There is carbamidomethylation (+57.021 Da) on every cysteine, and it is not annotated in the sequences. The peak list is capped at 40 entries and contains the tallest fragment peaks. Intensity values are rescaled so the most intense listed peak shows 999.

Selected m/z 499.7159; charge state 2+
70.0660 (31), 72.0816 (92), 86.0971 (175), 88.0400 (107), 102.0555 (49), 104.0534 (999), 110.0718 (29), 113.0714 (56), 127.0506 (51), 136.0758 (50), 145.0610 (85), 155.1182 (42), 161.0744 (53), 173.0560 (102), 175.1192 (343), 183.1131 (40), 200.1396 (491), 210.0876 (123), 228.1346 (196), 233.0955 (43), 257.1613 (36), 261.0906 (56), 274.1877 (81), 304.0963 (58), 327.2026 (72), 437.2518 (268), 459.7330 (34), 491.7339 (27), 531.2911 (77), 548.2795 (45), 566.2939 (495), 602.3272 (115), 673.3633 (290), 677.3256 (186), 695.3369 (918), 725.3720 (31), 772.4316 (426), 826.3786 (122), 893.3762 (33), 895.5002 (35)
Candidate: DGMEEYVR - 99%
Elemental formula: C41H63N11O16S
Calculated monoisotopic mass: 997.4175 Da
Intensity explained: 63%
Bond coverage: 6 of 7
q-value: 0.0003
Protein: Glycerol kinase (glpK, A0A7H8UCQ5)
Residues: 119-126
Neutral mass: 997.417 Da
Order not fixed by the main ion series: D1-G2
Explained peaks: 175.1192: y1 | 274.1877: y2 | 437.2518: y3 | 566.2939: y4 | 695.3369: y5 | 826.3786: y6 | 173.0560: b2 | 304.0963: b3 | 257.1613: y2-NH3 | 548.2795: y4-H2O | 677.3256: y5-H2O | 88.0400: a1 | 145.0610: a2 | 233.0955: int. ME-CO | 261.0906: int. ME | 72.0816: V immonium | 102.0555: E immonium | 104.0534: M immonium | 136.0758: Y immonium

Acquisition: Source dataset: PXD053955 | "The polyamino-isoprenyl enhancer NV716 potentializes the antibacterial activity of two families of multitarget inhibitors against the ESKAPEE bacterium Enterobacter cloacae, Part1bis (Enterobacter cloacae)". The origin of the sample is Enterobacter cloacae. Recorded for this sample: strain: ATCC 23355; material: cell lysate; extract: streptavidin enrichment of click-labelled proteins. Enzyme: trypsin. Measured on Q Exactive Plus. The software merged each recognised isotope cluster into one peak at charge 1.